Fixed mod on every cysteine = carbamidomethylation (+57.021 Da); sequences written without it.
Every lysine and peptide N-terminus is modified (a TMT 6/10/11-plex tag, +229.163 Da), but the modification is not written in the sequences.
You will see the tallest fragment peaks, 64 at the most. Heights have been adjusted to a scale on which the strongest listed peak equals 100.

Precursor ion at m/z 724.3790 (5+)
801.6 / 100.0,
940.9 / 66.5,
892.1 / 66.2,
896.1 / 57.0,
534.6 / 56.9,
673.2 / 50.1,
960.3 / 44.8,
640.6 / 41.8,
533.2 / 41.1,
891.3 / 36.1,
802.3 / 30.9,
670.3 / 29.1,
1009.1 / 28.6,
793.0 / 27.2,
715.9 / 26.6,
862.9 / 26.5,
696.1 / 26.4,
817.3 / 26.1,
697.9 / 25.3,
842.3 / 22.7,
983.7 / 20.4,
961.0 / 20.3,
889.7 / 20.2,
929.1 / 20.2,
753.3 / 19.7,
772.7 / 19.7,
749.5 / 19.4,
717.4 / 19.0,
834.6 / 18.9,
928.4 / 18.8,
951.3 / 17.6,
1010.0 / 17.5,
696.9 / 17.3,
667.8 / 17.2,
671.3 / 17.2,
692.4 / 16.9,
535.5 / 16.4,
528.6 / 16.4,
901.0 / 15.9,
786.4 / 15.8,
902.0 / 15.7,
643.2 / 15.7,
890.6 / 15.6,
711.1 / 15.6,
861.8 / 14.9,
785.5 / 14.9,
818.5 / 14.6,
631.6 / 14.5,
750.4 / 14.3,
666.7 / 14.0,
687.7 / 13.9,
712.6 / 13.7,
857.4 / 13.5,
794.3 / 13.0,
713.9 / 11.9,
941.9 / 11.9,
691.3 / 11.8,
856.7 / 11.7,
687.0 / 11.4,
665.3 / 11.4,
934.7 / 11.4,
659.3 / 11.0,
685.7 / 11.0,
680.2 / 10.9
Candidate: none found
Neutral mass: 3616.859 Da

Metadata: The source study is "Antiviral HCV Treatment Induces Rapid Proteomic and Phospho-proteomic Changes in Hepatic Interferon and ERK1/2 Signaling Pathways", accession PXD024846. The sample was taken from Homo sapiens. These spectra were measured on Orbitrap Fusion. Fragments were measured at unit resolution, so match them within 0.5 m/z.